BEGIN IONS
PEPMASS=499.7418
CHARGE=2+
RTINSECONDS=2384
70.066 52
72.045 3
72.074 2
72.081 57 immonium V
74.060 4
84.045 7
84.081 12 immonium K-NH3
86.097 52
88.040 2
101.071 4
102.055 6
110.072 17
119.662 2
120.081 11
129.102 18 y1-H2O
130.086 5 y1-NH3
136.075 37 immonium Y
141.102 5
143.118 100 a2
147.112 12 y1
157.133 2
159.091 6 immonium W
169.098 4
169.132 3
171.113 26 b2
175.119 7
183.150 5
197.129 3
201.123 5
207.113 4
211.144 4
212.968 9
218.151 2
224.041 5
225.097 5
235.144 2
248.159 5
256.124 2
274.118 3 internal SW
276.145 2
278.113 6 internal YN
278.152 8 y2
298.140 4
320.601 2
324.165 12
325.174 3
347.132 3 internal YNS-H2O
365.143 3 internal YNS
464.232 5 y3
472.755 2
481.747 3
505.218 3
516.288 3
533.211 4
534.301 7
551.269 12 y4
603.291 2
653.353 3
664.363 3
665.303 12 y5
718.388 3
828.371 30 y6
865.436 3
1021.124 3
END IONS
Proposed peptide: AVYNSWMK (prob. 99%)
Elemental formula: C46H67N11O12S
Explained intensity: 55%
Bond coverage: 6 of 7
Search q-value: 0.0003
Species: Bos taurus
Order not shown by the fragments: A1-V2

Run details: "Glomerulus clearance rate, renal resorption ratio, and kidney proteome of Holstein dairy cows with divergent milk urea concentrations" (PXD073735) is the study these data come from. The sample was sourced from Bos taurus. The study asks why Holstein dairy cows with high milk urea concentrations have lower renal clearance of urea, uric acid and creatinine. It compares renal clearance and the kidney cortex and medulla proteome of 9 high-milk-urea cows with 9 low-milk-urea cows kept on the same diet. Sample conditions: strain: German Holstein; material: kidney cortex and medulla; medium: total mixed ration, 15% crude protein. Digestion: trypsin. The experiment used Q Exactive HF as its mass spectrometer.